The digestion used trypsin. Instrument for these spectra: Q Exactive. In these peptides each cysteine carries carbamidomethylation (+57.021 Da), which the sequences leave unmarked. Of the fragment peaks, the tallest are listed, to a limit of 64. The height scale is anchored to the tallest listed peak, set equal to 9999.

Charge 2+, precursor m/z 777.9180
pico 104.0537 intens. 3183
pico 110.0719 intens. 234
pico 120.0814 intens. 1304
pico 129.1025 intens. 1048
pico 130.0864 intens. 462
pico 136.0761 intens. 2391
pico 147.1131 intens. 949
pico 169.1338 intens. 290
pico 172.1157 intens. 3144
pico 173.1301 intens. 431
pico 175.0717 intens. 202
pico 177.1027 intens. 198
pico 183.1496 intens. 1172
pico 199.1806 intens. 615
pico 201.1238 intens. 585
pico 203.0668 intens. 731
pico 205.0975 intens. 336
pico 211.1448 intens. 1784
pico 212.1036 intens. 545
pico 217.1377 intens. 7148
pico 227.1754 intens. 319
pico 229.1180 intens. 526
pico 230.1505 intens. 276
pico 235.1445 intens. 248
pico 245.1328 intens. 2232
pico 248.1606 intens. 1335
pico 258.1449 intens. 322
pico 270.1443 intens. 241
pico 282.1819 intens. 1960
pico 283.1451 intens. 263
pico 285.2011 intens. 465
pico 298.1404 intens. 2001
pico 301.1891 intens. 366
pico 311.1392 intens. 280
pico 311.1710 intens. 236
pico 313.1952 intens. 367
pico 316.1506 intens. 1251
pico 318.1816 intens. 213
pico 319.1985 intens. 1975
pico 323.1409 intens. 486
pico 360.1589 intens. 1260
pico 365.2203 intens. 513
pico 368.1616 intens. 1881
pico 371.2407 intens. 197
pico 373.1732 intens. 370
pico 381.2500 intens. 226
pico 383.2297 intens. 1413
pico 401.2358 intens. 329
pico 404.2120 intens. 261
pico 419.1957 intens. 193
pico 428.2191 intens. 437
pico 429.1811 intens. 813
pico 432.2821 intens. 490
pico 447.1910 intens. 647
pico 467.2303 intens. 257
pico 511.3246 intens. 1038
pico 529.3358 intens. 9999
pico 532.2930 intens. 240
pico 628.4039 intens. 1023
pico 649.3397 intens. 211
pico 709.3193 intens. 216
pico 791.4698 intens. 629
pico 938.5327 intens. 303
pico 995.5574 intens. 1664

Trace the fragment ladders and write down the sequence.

In neutral form, the 2+ precursor at m/z 777.9180 has a mass of 1553.821 Da.

Reading the y ions from the C-terminus, with water plus a proton (19.018) as the start:
y1 147.1131: +128.0953 = K
y2 248.1606: +101.0475 = T
y3 319.1985: +71.0379 = A
y4 432.2821: +113.0836 = L/I
y5 529.3358: +97.0537 = P
y6 628.4039: +99.0681 = V
y7 791.4698: +163.0659 = Y
y8 938.5327: +147.0629 = F
y9 995.5574: +57.0247 = G
MH+ - last y ion: 559.27 = a gap (residues unknown)

b ions in order from the N-terminus, measured from a proton (1.007):
b2 245.1328: +244.1255 = a gap consistent with F + P, or L/I + M
b3 360.1589: +115.0261 = D
b4 447.1910: +87.0321 = S

b 447.1910 plus y 995.5574 differs from the neutral mass plus two protons by 113.09 = L/I

That gives [gap 244.1255]DSLGFYVPLATK; these steps do not settle the rest. Read L as L or I.

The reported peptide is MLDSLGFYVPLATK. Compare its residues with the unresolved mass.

244.1255 Da is ML, whose residues add up to 244.125.
The peptide's calculated mass is 1553.816 Da.

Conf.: high, 99%
Ions assigned: 529.3358 (y5); 217.1377 (a2); 104.0537 (M immonium); 136.0761 (Y immonium); 245.1328 (b2); 298.1404 (int. LDS-H2O); 319.1985 (y3); 282.1819 (int. PLA); 368.1616 (int. GFY); 211.1448 (int. PL); 995.5574 (y9); 383.2297 (int. PLAT); 248.1606 (y2); 120.0814 (F immonium); 360.1589 (b3); 316.1506 (int. LDS); 183.1496 (int. PL-CO); 129.1025 (y1-H2O); 511.3246 (y5-H2O); 628.4039 (y6); 147.1131 (y1); 429.1811 (b4-H2O); 203.0668 (int. DS); 447.1910 (b4); 791.4698 (y7); 201.1238 (int. SL); 229.1180 (int. LD); 432.2821 (y4); 130.0864 (y1-NH3); 173.1301 (int. SL-CO); 373.1732 (int. DSLG); 301.1891 (y3-H2O); 205.0975 (int. GF); 258.1449 (int. SLG); 938.5327 (y8); 311.1392 (int. FY); 230.1505 (y2-H2O); 283.1451 (int. FY-CO); 467.2303 (int. GFYV); 381.2500 (int. VPLA); 318.1816 (int. LGF); 175.0717 (int. DS-CO); 177.1027 (int. GF-CO); 419.1957 (a4)